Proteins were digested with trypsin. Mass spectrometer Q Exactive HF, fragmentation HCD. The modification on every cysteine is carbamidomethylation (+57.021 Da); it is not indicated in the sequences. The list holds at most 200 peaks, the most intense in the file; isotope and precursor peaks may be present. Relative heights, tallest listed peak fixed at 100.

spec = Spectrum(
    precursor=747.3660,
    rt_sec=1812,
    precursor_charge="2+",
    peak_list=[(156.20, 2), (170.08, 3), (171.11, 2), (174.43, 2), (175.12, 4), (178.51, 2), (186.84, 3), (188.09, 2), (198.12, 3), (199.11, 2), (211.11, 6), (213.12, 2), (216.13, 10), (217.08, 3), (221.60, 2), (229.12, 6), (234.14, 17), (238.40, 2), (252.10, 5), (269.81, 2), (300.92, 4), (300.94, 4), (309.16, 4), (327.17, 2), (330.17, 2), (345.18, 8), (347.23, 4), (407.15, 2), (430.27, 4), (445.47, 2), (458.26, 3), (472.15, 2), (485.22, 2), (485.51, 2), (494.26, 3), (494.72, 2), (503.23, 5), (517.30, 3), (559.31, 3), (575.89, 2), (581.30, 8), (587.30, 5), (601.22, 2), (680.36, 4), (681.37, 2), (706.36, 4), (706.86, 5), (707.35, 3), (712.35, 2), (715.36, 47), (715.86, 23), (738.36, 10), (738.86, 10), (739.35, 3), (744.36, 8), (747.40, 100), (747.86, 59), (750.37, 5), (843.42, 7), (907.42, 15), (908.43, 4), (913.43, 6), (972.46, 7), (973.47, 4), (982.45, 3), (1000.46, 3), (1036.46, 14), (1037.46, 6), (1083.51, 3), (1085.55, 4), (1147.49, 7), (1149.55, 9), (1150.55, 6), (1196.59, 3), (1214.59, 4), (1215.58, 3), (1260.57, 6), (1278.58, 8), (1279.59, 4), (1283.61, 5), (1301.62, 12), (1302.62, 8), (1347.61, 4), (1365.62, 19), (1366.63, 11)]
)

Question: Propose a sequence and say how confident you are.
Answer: KSELEYYSM[Oxidation]LSK 99%

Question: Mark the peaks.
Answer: y2 (234.14); y3 (347.23); y4 (494.26); y5 (581.30); y6 (744.36); y7 (907.42); y8 (1036.46); y9 (1149.55); y10 (1278.58); y11 (1365.62); b2 (216.13); b3 (345.18); b4 (458.26); b5 (587.30); b6 (750.37); b7 (913.43); b8 (1000.46); b9 (1147.49); b10 (1260.57); b11 (1347.61); y5-CH4SO (517.30); y6-CH4SO (680.36); y7-CH4SO (843.42); y9-CH4SO (1085.55); y10-CH4SO (1214.59); y11-CH4SO (1301.62); b2-H2O (198.12); b2-NH3 (199.11); b3-H2O (327.17); b8-H2O (982.45); b10-CH4SO (1196.59); b11-CH4SO (1283.61); a4 (430.27); a5 (559.31); a8 (972.46); p-CH4SO++ (715.36); p-H2O++ (738.36); p-NH3++ (738.86); SE internal (217.08); SEL internal (330.17); y6-CH4SO iso1 (681.37); p-CH4SO++ iso1 (715.86); y7 iso1 (908.43); a8 iso1 (973.47); y8 iso1 (1037.46); y9 iso1 (1150.55); y10 iso1 (1279.59); y11-CH4SO iso1 (1302.62); y11 iso1 (1366.63)

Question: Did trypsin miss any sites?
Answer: The count is 1, after K1.